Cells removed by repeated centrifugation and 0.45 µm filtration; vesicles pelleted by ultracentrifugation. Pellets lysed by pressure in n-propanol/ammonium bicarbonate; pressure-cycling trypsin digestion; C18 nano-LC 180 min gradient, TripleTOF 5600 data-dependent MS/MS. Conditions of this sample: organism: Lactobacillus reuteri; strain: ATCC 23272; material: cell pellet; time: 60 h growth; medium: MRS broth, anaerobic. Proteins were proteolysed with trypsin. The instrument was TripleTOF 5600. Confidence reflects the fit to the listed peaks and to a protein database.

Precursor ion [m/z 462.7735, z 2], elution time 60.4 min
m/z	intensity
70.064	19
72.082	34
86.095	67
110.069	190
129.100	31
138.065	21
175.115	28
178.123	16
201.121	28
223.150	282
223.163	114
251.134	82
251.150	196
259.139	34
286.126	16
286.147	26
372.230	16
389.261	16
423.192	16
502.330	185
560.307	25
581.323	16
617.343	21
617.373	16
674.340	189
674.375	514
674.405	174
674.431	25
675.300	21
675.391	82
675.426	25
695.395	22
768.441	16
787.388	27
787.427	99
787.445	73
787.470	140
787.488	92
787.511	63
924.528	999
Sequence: HIGDIITR - firm, 99%
Chemical formula: C40H69N13O12 | Calculated monoisotopic mass: 923.5189 Da | Error: +14.7 ppm | Backbone bonds with an ion: 6 of 7 | Protein: Nucleoside diphosphate kinase (Lreu_0202, A5VHZ8) | Position in protein: 20-27 | Species: Limosilactobacillus reuteri
Identified fragments:
  86.095 L/I immonium
  110.069 H immonium
  175.115 y1
  223.150 a2
  251.150 b2
  259.139 y2-NH3
  372.230 y3-NH3
  389.261 y3
  423.192 b4
  502.330 y4
  617.373 y5
  674.375 y6
  787.470 y7
  924.528 parent